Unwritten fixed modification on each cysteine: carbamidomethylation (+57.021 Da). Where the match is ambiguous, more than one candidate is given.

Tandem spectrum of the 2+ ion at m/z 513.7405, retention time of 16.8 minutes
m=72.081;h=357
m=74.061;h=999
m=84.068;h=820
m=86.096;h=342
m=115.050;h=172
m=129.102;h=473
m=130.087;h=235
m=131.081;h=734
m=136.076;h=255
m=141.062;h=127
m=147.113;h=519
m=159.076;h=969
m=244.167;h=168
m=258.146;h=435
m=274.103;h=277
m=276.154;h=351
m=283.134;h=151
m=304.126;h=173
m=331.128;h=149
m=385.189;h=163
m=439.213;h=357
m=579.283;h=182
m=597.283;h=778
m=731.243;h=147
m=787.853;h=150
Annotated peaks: {"147.113": "y1 +K", "276.154": "y2 +E", "439.213": "y3 +Y", "597.283": "y5 +GT", "159.076": "b2 +TG", "274.103": "b3 +D", "331.128": "b4 +G", "129.102": "y1-H2O", "130.087": "y1-NH3", "258.146": "y2-H2O", "579.283": "y5-H2O", "74.061": "a1", "131.081": "a2", "72.081": "immonium V", "136.076": "immonium Y"}
What it could be: {"TGDGVGTYEK": "almost certain"}
Modified residues: none
Formula: C43H67N11O18
Precursor mass error: -0.1 ppm
Share of listed intensity explained: 75%
Protein: Sugar ABC transporter, sugar-binding protein (SPD_1495, A0A0H2ZL68)
Protein positions: 56-65
Organism: Streptococcus pneumoniae
Measured neutral mass: 1025.466 Da
Residues the ladder does not order: T1-G2, G6-T7

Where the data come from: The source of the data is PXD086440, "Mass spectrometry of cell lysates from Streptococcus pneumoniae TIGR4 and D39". The study covers Streptococcus pneumoniae TIGR4 and Streptococcus pneumoniae D39. Experimental condition: strain: TIGR4; genotype: wild type; material: cell lysate; extract: size-exclusion fractions 4-5, >10 kDa, SDS-PAGE band. Peptides were generated by digestion with trypsin. Recorded on Q Exactive HF.